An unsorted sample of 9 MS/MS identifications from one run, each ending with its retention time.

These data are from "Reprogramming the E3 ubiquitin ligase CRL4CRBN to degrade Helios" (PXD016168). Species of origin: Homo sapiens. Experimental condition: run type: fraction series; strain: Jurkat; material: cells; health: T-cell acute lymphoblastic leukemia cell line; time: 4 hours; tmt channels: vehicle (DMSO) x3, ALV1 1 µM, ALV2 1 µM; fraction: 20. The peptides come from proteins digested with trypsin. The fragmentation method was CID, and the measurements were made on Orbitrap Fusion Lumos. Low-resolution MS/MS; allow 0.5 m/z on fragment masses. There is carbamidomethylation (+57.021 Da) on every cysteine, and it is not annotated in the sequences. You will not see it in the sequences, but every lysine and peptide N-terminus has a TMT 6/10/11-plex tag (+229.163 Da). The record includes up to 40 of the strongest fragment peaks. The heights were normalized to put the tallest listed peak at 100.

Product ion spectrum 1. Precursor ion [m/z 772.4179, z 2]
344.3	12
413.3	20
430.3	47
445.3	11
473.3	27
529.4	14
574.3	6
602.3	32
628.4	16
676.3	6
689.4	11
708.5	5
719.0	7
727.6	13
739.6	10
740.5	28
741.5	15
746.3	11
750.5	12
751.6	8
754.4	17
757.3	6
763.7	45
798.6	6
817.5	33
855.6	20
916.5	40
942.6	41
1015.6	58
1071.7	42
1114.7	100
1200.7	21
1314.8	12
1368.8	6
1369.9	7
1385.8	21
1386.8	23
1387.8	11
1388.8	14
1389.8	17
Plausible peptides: {"NEESGAVVVPGTR": 0.99}
Peak identities: 1114.7 b9; 1015.6 b8; 430.3 y4; 763.7 prec-H2O^2; 1071.7 y11; 942.6 y10; 916.5 b7; 817.5 b6; 602.3 b3; 473.3 b2; 1200.7 y12; 413.3 y4-NH3; 855.6 y9; 628.4 y6; 529.4 y5; 727.6 y7; 344.3 b1; 445.3 a2; 746.3 b5; 689.4 b4; 1369.9 b12; 798.6 y8; 574.3 a3
Retention time: 38.7 min

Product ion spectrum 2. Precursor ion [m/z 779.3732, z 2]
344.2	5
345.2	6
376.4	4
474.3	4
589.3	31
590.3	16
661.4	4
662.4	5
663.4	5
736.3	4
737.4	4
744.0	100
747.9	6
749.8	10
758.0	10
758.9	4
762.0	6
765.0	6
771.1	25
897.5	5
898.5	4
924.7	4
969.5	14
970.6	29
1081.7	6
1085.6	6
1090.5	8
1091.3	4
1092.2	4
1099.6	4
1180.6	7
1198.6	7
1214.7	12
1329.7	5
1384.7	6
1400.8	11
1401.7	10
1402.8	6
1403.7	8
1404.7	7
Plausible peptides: {"DEDFSTSSVWR": 0.99}
Peak identities: 589.3 b3; 969.5 y8; 345.2 b1; 344.2 y2-NH3; 736.3 b4; 474.3 b2
Retention time: 86.2 min

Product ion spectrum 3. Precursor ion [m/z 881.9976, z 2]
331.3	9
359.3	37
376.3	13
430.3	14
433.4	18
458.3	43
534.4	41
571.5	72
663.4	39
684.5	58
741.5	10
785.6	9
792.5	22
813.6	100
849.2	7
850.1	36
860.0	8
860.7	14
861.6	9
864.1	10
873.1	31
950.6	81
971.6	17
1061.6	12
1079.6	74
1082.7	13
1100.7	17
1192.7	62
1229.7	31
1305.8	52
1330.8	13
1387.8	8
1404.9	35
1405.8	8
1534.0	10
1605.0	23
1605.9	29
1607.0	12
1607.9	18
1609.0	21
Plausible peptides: {"EVLLEASEETGK": 0.99}
Peak identities: 813.6 b5; 950.6 y7; 1079.6 y8; 571.5 b3; 1192.7 y9; 684.5 b4; 1305.8 y10; 458.3 b2; 534.4 y3; 663.4 y4; 359.3 b1; 1404.9 y11; 873.1 prec-H2O^2; 1229.7 b9; 792.5 y5; 433.4 y2; 971.6 b7; 1100.7 b8; 430.3 a2; 376.3 y1; 1330.8 b10; 1082.7 b8-H2O; 1061.6 y8-H2O; 331.3 a1; 785.6 a5; 1405.8 y11 M+1
Retention time: 105.2 min

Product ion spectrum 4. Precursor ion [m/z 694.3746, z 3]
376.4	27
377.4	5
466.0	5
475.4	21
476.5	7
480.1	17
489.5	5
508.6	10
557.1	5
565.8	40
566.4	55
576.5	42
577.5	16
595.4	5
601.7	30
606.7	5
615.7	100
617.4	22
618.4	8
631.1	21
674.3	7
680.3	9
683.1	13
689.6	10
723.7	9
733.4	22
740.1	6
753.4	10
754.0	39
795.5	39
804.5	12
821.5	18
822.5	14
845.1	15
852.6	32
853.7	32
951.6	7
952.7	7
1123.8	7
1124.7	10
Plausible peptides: {"GSAGDGFHGDVYLTVK": 0.99}
Peak identities: 615.7 b11^2; 576.5 y3; 565.8 b10^2; 853.7 b15^2; 852.6 y5; 376.4 y1; 617.4 b5; 631.1 y9^2; 475.4 y2; 821.5 b7; 480.1 b8^2; 577.5 y3 M+1; 508.6 b9^2; 689.6 y4; 753.4 b13^2; 618.4 b5 M+1; 1123.8 y8; 674.3 b6; 951.6 y6; 377.4 y1 M+1
Retention time: 99.1 min

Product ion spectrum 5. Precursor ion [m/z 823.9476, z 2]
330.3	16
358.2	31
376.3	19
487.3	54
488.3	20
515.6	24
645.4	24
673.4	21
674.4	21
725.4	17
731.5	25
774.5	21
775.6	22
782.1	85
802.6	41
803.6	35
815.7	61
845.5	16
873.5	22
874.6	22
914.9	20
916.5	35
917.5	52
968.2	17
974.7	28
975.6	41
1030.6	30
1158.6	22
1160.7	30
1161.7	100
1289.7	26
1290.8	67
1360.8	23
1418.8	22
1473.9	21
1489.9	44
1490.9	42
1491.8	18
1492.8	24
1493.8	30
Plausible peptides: {"QEWTAAIQMAIR": 0.99}
Peak identities: 487.3 b2; 802.6 y7; 916.5 b6; 358.2 b1; 1160.7 y10; 974.7 y9; 1289.7 y11; 731.5 y6; 645.4 a3 or y11^2; 873.5 y8; 673.4 b3; 774.5 b4; 488.3 b2 M+1; 845.5 b5; 330.3 a1
Retention time: 176.5 min

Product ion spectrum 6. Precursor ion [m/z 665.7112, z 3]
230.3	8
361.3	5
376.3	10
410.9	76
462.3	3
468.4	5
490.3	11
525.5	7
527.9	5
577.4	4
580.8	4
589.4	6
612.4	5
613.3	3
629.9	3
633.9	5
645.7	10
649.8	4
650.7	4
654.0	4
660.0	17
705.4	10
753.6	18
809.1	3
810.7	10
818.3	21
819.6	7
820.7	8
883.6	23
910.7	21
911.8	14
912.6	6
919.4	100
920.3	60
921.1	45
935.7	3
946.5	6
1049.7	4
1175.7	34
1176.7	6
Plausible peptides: {"MESQLQNDSKK": 0.99}
Peak identities: 410.9 y3^2; 1175.7 b8; 818.3 y10^2; 753.6 y9^2; 660.0 prec-H2O^3; 490.3 b2; 810.7 b10^2; 376.3 y1; 645.7 y7^2; 705.4 b4; 820.7 y3; 525.5 y5^2; 589.4 y6^2; 1176.7 b8 M+1; 946.5 b6; 468.4 y4^2; 361.3 b1; 577.4 b3; 1049.7 y5; 809.1 y10-H2O^2; 462.3 a2; 935.7 y4
Retention time: 42.7 min

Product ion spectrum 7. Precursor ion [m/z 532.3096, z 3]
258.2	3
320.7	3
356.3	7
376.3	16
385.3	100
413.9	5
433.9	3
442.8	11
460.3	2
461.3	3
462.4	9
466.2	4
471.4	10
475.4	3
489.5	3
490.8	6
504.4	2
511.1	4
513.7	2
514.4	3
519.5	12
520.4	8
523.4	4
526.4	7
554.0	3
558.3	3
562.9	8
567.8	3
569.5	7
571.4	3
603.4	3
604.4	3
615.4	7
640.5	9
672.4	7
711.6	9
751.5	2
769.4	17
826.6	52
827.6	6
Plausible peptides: {"LLLAADPGGSPAQR": 0.99}
Peak identities: 385.3 y8^2; 826.6 b6; 769.4 y8; 376.3 y8-H2O^2; 519.5 b9^2; 442.8 y9^2; 471.4 y4; 462.4 b7^2; 640.5 b4; 711.6 b5; 562.9 b10^2; 615.4 y6; 569.5 b3; 672.4 y7; 827.6 b6 M+1; 558.3 y5; 751.5 y8-H2O
Retention time: 103.2 min

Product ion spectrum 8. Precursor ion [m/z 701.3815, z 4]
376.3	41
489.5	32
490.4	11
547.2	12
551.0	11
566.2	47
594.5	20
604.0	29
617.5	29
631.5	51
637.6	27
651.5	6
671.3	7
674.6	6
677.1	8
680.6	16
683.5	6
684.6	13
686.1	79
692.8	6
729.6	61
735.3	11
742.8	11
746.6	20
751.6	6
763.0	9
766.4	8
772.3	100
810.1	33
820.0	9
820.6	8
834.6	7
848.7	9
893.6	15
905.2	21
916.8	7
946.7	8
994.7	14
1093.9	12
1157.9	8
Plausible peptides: {"FIALCHENSSLHGITFEQIK": 0.99}
Peak identities: 686.1 b10-H2O^2; 566.2 b13^3; 376.3 y1; 810.1 b19^3; 489.5 y2; 604.0 b14^3; 617.5 y3; 637.6 b15^3; 905.2 b14^2; 746.6 y4; 893.6 y5; 994.7 y6; 1093.9 b17^2; 547.2 b12^3; 551.0 b7^2; 848.7 b13^2; 820.0 b12^2; 1157.9 b18^2; 946.7 b15-H2O^2; 834.6 b5; 916.8 y14^2; 674.6 b4
Retention time: 158.7 min

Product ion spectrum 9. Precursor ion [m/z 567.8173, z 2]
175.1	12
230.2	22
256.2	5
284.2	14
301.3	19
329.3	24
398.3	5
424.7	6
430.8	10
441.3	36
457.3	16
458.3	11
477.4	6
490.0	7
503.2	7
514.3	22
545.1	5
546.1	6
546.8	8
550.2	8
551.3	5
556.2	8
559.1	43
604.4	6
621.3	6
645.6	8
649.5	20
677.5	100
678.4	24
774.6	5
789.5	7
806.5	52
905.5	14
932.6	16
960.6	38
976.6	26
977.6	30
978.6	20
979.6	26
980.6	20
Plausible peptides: {"VQGYPWR": 0.99}
Peak identities: 677.5 b4; 806.5 y6; 559.1 prec-H2O^2; 960.6 b6; 441.3 y3-NH3; 678.4 y5; 329.3 b1; 514.3 b3; 301.3 a1; 457.3 b2; 932.6 a6; 175.1 y1; 458.3 y3; 789.5 y6-NH3; 604.4 y4-NH3; 621.3 y4; 774.6 b5
Retention time: 68.5 min